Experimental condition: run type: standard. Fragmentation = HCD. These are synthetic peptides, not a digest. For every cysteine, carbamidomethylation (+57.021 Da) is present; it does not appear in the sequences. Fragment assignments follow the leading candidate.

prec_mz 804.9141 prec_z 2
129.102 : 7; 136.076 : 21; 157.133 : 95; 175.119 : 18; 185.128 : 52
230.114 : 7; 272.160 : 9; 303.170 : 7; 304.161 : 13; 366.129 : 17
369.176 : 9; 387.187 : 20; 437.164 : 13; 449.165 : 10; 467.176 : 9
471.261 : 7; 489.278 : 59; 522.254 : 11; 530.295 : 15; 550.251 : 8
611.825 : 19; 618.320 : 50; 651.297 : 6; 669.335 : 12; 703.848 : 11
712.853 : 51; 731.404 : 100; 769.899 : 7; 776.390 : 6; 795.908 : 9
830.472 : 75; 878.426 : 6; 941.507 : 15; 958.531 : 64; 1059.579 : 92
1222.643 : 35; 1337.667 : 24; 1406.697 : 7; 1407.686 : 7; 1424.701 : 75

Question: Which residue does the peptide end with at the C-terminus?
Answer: R, arginine.

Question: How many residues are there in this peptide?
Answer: 14 residues long.

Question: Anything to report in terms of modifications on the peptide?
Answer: Modifications to report: none.

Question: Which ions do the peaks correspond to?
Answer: 175.12 [y1+ +R]; 304.16 [y2+ +E]; 489.28 [y4+ +GK]; 618.32 [y5+ +E]; 731.40 [y6+ +L]; 830.47 [y7+ +V]; 958.53 [y8+ +Q]; 1059.58 [y9+ +T]; 530.30 [y9++]; 1222.64 [y10+ +Y]; 611.83 [y10++]; 1337.67 [y11+ +D]; 669.34 [y11++]; 1424.70 [y12+ +S]; 712.85 [y12++]; 185.13 [b2+ +AI]; 272.16 [b3+ +S]; 387.19 [b4+ +D]; 550.25 [b5+ +Y]; 651.30 [b6+ +T]; 878.43 [b8+ +QV]; 941.51 [y8-NH3+]; 1406.70 [y12-H2O+]; 1407.69 [y12-NH3+]; 703.85 [y12-H2O++]; 369.18 [b4-H2O+]; 157.13 [a2+]; 522.25 [a5+]; 795.91 [precursor-H2O++]; 230.11 [int TQ]; 366.13 [int SDY]; 467.18 [int SDYT]; 136.08 [immonium Y]

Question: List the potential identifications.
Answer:
1. AISDYTQVLEGKER: firm, 99%

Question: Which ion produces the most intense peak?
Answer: The ion at m/z 731.404 is y6+, corresponding to the last 6 residues (LEGKER), charge 1+.

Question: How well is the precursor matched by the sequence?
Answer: From the calculated m/z, 804.9150, an error of -1.2 ppm follows.

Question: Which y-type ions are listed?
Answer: y1, y2, y4, y5, y6, y7, y8, y9, y10, y11 and y12.

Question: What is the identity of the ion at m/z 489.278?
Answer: That peak, m/z 489.278, is y4+: the last 4 residues (GKER), charge 1+.